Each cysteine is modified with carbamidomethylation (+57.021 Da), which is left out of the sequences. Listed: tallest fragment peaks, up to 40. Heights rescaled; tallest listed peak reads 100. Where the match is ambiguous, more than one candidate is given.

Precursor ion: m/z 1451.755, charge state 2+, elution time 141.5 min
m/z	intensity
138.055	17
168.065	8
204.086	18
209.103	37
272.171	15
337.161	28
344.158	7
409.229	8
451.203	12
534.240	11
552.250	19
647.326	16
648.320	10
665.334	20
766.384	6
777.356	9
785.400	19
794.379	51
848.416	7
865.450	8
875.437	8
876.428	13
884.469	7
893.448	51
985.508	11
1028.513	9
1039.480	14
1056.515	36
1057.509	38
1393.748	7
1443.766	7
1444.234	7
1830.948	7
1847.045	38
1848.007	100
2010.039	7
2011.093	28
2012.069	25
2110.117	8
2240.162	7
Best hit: AHQNTLEVYPPFLFFLTVGGVYHPR (confident, 99%)
Bond coverage: 13 of 24; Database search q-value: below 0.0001; Precursor neutral mass: 2901.495 Da
Annotated peaks: 272.17: y2 +PR, 409.23: y3 +H, 785.40: y7, 884.47: y8 +V, 985.51: y9 +T, 2010.04: y17, 209.10: b2 +AH, 337.16: b3 +Q, 451.20: b4 +N, 552.25: b5 +T, 665.33: b6 +L, 794.38: b7 +E, 893.45: b8 +V, 1056.52: b9 +Y, 534.24: b5-H2O, 647.33: b6-H2O, 777.36: b7-NH3, 875.44: b8-H2O, 876.43: b8-NH3, 1039.48: b9-NH3, 766.38: a7, 865.45: a8, 1028.51: a9, 344.16: int QNT, 1057.51: b9 13C

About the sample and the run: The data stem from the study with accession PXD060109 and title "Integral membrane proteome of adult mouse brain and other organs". Species sampled: Mus musculus. Sample details: genotype: wild type; material: heart; extract: integral membrane fraction (carbonate-extracted); time: adult. Peptides were generated by digestion with trypsin.